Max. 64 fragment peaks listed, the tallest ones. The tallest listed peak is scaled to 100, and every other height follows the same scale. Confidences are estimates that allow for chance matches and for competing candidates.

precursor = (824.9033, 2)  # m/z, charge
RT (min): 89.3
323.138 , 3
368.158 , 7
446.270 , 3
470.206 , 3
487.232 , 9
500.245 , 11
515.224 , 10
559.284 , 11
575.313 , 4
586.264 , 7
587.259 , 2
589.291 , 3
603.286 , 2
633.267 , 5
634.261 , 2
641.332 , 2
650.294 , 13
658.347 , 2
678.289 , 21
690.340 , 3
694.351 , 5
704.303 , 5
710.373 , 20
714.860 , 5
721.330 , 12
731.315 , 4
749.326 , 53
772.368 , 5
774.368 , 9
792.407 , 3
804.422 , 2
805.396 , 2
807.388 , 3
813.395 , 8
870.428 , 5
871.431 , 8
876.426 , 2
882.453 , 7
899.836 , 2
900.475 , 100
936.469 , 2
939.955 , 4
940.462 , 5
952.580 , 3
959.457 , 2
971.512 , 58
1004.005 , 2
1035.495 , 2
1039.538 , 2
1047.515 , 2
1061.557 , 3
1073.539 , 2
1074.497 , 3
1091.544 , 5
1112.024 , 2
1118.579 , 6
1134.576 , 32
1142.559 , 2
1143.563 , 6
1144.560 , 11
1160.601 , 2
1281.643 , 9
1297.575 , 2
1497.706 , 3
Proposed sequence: YGFFYAPLDESLAR, confident, 99%
Theoretical neutral mass: 1647.7933 Da | Precursor mass error: -0.8 ppm | Matched intensity: 63% | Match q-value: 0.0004
Marked peaks:
mz,ion
368.16,b3
446.27,y4
487.23,a4
515.22,b4
575.31,y5
650.29,a5
678.29,b5
690.34,y6
714.86,y12^2
721.33,a6
731.32,b6-18
749.33,b6
900.48,y8
959.46,b8
971.51,y9
1074.50,b9
1134.58,y10
1281.64,y11

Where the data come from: Enzymatic digestion was performed using trypsin. Recorded with CID fragmentation (instrument: LTQ Orbitrap Velos).